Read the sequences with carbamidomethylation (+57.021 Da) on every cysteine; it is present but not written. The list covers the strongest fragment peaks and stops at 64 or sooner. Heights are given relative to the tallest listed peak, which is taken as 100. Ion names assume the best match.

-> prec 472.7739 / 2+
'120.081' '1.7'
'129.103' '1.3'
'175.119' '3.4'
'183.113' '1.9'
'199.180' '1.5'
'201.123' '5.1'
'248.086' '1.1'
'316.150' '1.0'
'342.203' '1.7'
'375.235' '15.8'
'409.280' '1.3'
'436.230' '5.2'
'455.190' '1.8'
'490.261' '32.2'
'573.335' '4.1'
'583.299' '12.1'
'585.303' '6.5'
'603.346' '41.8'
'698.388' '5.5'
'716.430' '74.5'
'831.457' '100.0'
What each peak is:
175.119: y1+
375.235: y3+
603.346: y5+
716.430: y6+
831.457: y7+
342.203: b3+
201.123: a2+
Hits:
1. IDLDLLSR [very likely, 95%]
Modifications: none
Share of listed intensity explained: 76%
Backbone bonds with an ion: 5 of 7
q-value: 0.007
From protein: AF4/FMR2 family member 2 (AFF2, P51816)
Observed mass: 943.533 Da
Residues the ladder does not order: D4-L5, L6-S7

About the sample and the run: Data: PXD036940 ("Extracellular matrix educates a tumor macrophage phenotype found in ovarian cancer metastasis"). Biological source: Homo sapiens. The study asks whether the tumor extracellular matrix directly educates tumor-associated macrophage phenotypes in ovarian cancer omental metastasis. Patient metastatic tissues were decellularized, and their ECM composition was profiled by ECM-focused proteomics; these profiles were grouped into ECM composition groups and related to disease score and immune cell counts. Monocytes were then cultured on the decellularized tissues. Sample conditions: clinical group: ovarian cancer metastasis; extract: ECM enrichment, urea solubilization, trypsin digest. Protease: trypsin. Data acquired on Q Exactive.